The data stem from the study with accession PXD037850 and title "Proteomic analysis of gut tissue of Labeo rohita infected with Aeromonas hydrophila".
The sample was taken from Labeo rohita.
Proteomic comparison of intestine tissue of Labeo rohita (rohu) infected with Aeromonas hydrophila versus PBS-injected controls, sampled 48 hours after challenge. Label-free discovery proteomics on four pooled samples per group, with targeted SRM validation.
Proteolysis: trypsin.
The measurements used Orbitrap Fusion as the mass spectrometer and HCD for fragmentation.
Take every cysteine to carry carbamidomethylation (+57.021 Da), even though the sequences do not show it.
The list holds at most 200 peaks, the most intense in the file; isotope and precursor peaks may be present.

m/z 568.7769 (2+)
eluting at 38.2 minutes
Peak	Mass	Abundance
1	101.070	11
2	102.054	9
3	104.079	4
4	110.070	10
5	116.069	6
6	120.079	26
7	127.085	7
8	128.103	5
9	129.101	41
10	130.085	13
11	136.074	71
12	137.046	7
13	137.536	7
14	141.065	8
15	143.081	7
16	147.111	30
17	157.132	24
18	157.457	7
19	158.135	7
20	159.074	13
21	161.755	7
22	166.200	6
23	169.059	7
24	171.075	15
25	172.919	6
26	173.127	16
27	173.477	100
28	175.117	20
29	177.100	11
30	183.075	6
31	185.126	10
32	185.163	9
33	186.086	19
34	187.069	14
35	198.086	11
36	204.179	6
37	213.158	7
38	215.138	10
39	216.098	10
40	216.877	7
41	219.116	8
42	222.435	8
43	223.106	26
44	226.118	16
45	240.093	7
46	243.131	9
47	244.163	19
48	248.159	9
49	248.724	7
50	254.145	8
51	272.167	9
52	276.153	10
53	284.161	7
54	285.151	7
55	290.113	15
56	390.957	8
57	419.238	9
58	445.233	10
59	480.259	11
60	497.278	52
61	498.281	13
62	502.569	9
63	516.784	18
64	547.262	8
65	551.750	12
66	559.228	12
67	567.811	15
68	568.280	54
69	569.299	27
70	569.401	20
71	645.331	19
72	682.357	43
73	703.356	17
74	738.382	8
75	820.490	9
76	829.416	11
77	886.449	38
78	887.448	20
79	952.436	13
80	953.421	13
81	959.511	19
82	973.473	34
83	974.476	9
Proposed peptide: YSGFGQPQPR
Conf.: confident, 99%
Modifications: none | Theoretical neutral mass: 1135.5411 Da | Cleavages seen: 7 of 9 | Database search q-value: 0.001 | Protein match: Interferon-inducible Gig1 (ROHU_011220, A0A498LKZ2) | Position in protein: 13-22
Annotation: 101.070 -> Imm-Q, 120.079 -> Imm-F, 136.074 -> Imm-Y, 175.117 -> y1, 223.106 -> a2, 272.167 -> y2, 290.113 -> b3-18, 497.278 -> y4, 498.281 -> y4 M+1, 682.357 -> y6, 829.416 -> y7, 886.449 -> y8, 887.448 -> y8 M+1, 973.473 -> y9, 974.476 -> y9 M+1